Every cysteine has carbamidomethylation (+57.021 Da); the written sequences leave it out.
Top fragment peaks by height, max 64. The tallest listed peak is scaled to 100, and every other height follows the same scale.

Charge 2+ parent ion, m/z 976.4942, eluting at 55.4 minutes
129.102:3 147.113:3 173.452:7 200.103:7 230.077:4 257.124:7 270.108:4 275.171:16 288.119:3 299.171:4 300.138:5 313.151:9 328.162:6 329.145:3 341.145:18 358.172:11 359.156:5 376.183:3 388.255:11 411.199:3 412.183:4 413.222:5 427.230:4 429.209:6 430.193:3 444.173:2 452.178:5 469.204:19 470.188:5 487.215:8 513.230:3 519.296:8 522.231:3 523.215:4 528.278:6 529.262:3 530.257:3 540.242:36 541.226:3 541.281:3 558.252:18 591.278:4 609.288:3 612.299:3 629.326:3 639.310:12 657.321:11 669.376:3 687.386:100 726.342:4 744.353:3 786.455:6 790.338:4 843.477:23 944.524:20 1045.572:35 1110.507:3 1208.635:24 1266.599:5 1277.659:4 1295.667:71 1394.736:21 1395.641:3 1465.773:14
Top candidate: ETGAQAVSYTTGVPAMIGAK
Confidence: 99%
Other contenders: none in contention
Chemical formula: C84H138N22O29S
Bond coverage: 15 of 19
Neutral mass: 1950.974 Da
Ions assigned: 687.386 -> y7+, 1295.667 -> y13+, 540.242 -> b6-H2O+, 1045.572 -> y11+, 1208.635 -> y12+, 843.477 -> y9+, 1394.736 -> y14+, 944.524 -> y10+, 469.204 -> b5-H2O+, 341.145 -> b4-H2O+, 558.252 -> b6+, 275.171 -> y3+, 1465.773 -> y15+, 639.310 -> b7-H2O+, 358.172 -> int(TGAQ), 388.255 -> y4+, 657.321 -> b7+, 519.296 -> y5+, 487.215 -> b5+, 200.103 -> int(AQ), 257.124 -> int(GAQ), 328.162 -> int(GAQA), 786.455 -> y8+, 300.138 -> int(PAM), 359.156 -> b4+, 470.188 -> b5-NH3+, 413.222 -> int(PAMI), 270.108 -> b3-H2O+, 299.171 -> int(QAV), 726.342 -> b8-H2O+, 1277.659 -> y13-H2O+, 147.113 -> y1+, 129.102 -> y1-H2O+, 541.281 -> int(PAMIGA), 288.119 -> b3+, 629.326 -> a7+, 541.226 -> b6-NH3+, 530.257 -> a6+, 744.353 -> b8+
Probably co-isolated: DNVDIEGVQSEDELYAR (2+, m/z 976.45): 230.077 -> b2+, 329.145 -> b3+, 444.173 -> b4+, 1110.507 -> y9+, 1266.599 -> y11+, 1395.641 -> y12+

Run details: Species in the dataset: Sulfurospirillum multivorans and Sulfurospirillum cavolei NBRC 109482. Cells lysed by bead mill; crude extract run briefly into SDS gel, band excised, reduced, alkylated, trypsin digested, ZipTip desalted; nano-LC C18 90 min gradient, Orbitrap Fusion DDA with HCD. Sample conditions: material: cells; extract: crude extract, short SDS gel cleanup. Digestion was done with trypsin. MS instrument: Orbitrap Fusion | fragmentation: HCD.